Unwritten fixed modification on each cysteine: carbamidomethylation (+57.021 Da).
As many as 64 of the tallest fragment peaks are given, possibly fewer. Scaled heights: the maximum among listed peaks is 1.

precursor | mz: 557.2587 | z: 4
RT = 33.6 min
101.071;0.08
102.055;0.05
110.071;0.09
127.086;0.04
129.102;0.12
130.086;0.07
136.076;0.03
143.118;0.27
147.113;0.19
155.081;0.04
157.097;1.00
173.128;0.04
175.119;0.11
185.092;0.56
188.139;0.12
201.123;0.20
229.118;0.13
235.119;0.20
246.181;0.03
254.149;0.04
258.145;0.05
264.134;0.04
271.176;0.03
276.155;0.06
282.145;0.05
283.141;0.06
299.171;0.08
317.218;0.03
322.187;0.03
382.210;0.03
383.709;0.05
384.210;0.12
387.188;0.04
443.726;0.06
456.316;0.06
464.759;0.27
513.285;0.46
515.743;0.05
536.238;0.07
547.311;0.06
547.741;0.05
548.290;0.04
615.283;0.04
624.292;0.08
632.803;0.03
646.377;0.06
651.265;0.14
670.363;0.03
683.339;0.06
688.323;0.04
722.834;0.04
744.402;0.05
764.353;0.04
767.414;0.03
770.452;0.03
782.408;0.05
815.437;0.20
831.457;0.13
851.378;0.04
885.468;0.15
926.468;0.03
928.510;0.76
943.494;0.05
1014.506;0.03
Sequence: HPSQQDTRPAEQSLDMEEK
Confidence: 0.90
Chemical formula: C90H144N28O36S
Monoisotopic mass: 2225.0019 Da
Source protein: Band 4.1-like protein 1 (EPB41L1, Q9H4G0)
Protein positions: 48-66
Residues the ladder does not order: H1-P2, S3-E11, M16-E17
Peak assignments:
101.071;0.08 "immonium Q"
102.055;0.05 "immonium E"
110.071;0.09 "immonium H"
127.086;0.04 "n/a"
129.102;0.12 "y1-H2O"
130.086;0.07 "y1-NH3"
136.076;0.03 "n/a"
143.118;0.27 "n/a"
147.113;0.19 "y1"
155.081;0.04 "n/a"
157.097;1.00 "n/a"
173.128;0.04 "n/a"
175.119;0.11 "n/a"
185.092;0.56 "n/a"
188.139;0.12 "n/a"
201.123;0.20 "n/a"
229.118;0.13 "n/a"
235.119;0.20 "b2"
246.181;0.03 "n/a"
254.149;0.04 "n/a"
258.145;0.05 "y2-H2O"
264.134;0.04 "n/a"
271.176;0.03 "n/a"
276.155;0.06 "y2"
282.145;0.05 "n/a"
283.141;0.06 "n/a"
299.171;0.08 "n/a"
317.218;0.03 "n/a"
322.187;0.03 "n/a"
382.210;0.03 "n/a"
383.709;0.05 "n/a"
384.210;0.12 "n/a"
387.188;0.04 "y3-H2O"
443.726;0.06 "n/a"
456.316;0.06 "n/a"
464.759;0.27 "n/a"
513.285;0.46 "n/a"
515.743;0.05 "b9-NH3^2"
536.238;0.07 "y4"
547.311;0.06 "n/a"
547.741;0.05 "n/a"
548.290;0.04 "n/a"
615.283;0.04 "b11-H2O^2"
624.292;0.08 "b11^2"
632.803;0.03 "n/a"
646.377;0.06 "n/a"
651.265;0.14 "y5"
670.363;0.03 "n/a"
683.339;0.06 "n/a"
688.323;0.04 "b12^2"
722.834;0.04 "b13-H2O^2"
744.402;0.05 "n/a"
764.353;0.04 "y6"
767.414;0.03 "n/a"
770.452;0.03 "n/a"
782.408;0.05 "n/a"
815.437;0.20 "n/a"
831.457;0.13 "n/a"
851.378;0.04 "y7"
885.468;0.15 "n/a"
926.468;0.03 "n/a"
928.510;0.76 "n/a"
943.494;0.05 "n/a"
1014.506;0.03 "n/a"
Likely also present: SPPGQVTEAVK [z=2] - 185.09 = b2, 246.18 = y2, 282.15 = b3, 317.22 = y3, 547.31 = y5, 646.38 = y6, 831.46 = y8, 928.51 = y9

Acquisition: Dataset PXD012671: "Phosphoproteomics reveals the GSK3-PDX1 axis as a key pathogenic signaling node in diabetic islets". The study's record names Homo sapiens and Mus musculus. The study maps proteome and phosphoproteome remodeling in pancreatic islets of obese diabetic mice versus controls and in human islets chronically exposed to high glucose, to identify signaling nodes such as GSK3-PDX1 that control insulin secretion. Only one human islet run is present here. Sample conditions: material: pancreatic islets. The peptides result from digestion with trypsin. Tandem mass spectra were obtained on Q Exactive by means of HCD fragmentation.